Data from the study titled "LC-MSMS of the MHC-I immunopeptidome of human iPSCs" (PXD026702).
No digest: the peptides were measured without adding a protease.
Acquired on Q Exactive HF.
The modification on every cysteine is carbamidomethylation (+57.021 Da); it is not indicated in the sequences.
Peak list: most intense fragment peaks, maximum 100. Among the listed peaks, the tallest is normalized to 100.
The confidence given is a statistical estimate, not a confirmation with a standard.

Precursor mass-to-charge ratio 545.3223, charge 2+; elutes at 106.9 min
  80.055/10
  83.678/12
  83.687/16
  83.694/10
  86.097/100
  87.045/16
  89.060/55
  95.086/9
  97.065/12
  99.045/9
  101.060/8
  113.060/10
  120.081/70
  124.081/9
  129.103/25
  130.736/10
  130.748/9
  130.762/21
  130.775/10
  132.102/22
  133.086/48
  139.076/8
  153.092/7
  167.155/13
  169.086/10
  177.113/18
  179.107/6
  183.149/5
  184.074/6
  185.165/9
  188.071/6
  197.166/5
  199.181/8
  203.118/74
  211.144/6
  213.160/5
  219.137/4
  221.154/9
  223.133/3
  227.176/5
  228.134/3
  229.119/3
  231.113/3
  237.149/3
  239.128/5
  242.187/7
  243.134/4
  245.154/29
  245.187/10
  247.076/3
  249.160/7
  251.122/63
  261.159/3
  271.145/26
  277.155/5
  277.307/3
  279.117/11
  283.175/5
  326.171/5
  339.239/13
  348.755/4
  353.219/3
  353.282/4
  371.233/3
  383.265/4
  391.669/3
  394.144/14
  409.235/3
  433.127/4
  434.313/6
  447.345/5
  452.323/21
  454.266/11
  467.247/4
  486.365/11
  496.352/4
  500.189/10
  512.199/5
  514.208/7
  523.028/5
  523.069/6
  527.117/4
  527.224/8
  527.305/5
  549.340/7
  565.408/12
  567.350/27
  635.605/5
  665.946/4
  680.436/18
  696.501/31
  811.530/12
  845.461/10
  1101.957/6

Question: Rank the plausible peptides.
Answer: FMDPLKLLL (95%)

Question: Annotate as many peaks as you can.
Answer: [(86.097, "Imm-L/I"), (120.081, "Imm-F"), (132.102, "y1"), (227.176, "y2-H2O"), (245.187, "y2"), (251.122, "a2"), (279.117, "b2"), (326.171, "internal DPL"), (339.239, "internal PLK"), (348.755, "y6++"), (394.144, "b3"), (452.323, "internal PLKL"), (454.266, "internal DPLK"), (486.365, "y4"), (565.408, "internal PLKLL"), (696.501, "y6"), (811.530, "y7"), (845.461, "b7")]

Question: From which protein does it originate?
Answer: Secretoglobin family 3A member 2 (SCGB3A2, Q96PL1), residues 45 to 53.